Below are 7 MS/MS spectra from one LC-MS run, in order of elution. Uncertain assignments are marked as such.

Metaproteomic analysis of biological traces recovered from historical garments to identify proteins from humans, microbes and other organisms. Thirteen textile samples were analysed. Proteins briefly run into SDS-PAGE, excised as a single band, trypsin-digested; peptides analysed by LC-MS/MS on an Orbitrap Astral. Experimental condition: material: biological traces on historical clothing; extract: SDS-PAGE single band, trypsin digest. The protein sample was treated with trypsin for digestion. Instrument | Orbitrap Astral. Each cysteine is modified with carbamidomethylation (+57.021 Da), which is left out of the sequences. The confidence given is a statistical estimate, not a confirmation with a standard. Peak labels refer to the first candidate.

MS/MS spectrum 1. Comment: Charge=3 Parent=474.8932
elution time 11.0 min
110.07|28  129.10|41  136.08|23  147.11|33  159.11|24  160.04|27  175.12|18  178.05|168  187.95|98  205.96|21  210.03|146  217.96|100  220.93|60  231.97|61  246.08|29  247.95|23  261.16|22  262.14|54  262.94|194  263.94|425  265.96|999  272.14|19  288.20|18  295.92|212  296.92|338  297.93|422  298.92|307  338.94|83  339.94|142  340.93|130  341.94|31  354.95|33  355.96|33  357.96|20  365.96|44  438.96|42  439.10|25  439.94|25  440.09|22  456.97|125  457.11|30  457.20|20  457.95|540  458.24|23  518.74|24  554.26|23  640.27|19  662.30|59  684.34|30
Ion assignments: 110.07: immonium H | 129.10: y1-18 | 136.08: immonium Y | 147.11: y1 | 159.11: a2 | 261.16: y2 | 518.74: y8^2+ | 554.26: y9^2+ | 662.30: y11^2+ | 684.34: y5
Possible peptides:
  VSEAHSQPYYNK (confidence 90%)
Share of listed intensity explained: 6%; Cleavages seen: 6 of 11; Residues whose order the peaks leave open: S2-E3, H5-Q7, P8-Y10

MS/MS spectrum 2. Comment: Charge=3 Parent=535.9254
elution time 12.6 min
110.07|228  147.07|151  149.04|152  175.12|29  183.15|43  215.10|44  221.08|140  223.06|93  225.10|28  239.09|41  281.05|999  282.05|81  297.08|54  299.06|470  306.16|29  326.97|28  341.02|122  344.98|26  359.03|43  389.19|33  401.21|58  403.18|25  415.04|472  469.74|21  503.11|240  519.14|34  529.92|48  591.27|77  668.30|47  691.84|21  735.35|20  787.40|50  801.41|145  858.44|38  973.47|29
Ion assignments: 110.07: immonium H | 175.12: y1 | 225.10: b2 | 401.21: y7^2+ | 403.18: b7^2+ | 469.74: y8^2+ | 529.92: parent-18^3+ | 591.27: y5 | 668.30: b6 | 801.41: y7
Possible peptides:
  HSSINEHPISEAER (confidence 90%)
Share of listed intensity explained: 17%; Cleavages seen: 5 of 13; Residues whose order the peaks leave open: H1-S2, S3-E6, P8-I9, S10-E13

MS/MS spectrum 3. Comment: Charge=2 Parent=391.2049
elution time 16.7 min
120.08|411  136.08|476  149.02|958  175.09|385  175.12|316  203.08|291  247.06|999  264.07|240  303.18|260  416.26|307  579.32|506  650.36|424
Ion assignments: 136.08: immonium Y | 175.09: a2 | 175.12: y1 | 203.08: b2 | 303.18: y3 | 416.26: y4 | 579.32: y5 | 650.36: y6
Possible peptides:
  MAYLAGR (confidence 99%)
Share of listed intensity explained: 53%; Cleavages seen: 5 of 6; Residues whose order the peaks leave open: A5-G6

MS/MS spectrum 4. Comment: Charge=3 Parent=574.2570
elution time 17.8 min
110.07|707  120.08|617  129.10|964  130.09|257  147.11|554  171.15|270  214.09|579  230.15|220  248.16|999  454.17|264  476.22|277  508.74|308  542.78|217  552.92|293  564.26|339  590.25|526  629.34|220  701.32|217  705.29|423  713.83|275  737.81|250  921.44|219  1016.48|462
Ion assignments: 110.07: immonium H | 120.08: immonium F | 129.10: y1-18 | 130.09: y1-17 | 147.11: y1 | 230.15: y2-18 | 248.16: y2 | 454.17: int. HNSD | 476.22: y12^3+ | 508.74: y9^2+ | 552.92: parent-64^3+ | 564.26: y5 | 701.32: y6 | 705.29: b5 | 713.83: y12^2+ | 1016.48: y9
Possible peptides:
  FM[Oxidation]HCLPAFHNSDTK (confidence 90%)
Share of listed intensity explained: 76%; Cleavages seen: 6 of 13; Residues whose order the peaks leave open: F1-M2, H3-L5, P6-F8, N10-D12

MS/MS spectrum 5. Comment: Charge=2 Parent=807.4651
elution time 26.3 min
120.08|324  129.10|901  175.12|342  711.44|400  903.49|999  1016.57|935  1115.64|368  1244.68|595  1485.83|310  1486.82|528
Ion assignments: 175.12: y1 | 711.44: b7 | 903.49: y9 | 1016.57: y10 | 1115.64: y11 | 1244.68: y12 | 1485.83: y15 | 1486.82: y15 iso1
Possible peptides:
  KAGIEVITISAGELGR (confidence 90%)
Share of listed intensity explained: 79%; Cleavages seen: 6 of 15; Residues whose order the peaks leave open: A2-I4, T8-G15

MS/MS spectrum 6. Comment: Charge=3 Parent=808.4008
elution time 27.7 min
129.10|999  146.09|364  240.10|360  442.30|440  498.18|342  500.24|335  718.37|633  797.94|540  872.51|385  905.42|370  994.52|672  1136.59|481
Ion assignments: 718.37: y7 | 905.42: b9 | 994.52: y9 | 1136.59: y11
Possible peptides:
  KGDKGM[Oxidation]NASPEGVAAYLSENAGKL (confidence 60%)

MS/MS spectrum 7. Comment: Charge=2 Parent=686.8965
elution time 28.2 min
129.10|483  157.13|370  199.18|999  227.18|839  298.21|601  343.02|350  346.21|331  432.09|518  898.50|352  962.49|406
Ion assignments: 129.10: y1-18 | 199.18: a2 | 227.18: b2 | 298.21: b3 | 346.21: y4 | 898.50: y10-64 | 962.49: y10
Possible peptides:
  LLALDM[Oxidation]GALIAGAK (confidence 90%)
Share of listed intensity explained: 76%; Cleavages seen: 4 of 13; Residues whose order the peaks leave open: D5-I10, A11-K14